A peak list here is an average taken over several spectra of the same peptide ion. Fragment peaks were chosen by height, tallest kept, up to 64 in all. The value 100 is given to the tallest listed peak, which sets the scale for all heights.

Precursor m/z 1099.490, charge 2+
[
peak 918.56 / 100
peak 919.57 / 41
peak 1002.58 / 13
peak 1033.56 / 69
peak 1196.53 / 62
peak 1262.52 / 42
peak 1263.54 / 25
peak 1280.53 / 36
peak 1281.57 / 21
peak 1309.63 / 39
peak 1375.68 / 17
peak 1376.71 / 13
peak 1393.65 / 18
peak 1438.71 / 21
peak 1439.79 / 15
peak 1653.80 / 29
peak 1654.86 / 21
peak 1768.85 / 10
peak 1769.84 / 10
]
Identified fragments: 918.56: y8, 1033.56: y9, 1196.53: y10, 1309.63: y11, 1438.71: y12, 1653.80: y14, 1768.85: y15, 1002.58: b9, 1280.53: b11, 1393.65: b12, 1262.52: b11-H2O, 1375.68: b12-H2O, 919.57: y8 iso1, 1281.57: b11 iso1, 1376.71: b12-H2O iso1, 1439.79: y12 iso1, 1654.86: y14 iso1, 1769.84: y15 iso1
Candidates:
1. EGKDDSQELYDIGEESLDR (0.90)
PTMs: none
Formula: C90H140N24O40
Theoretical neutral mass: 2196.9659 Da
Share of listed intensity explained: 96%
Cleavages seen: 8 of 18

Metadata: The sample originates from Plasmodium falciparum. The fragments were produced by CID. MS2 resolution: low (0.5 m/z tolerance).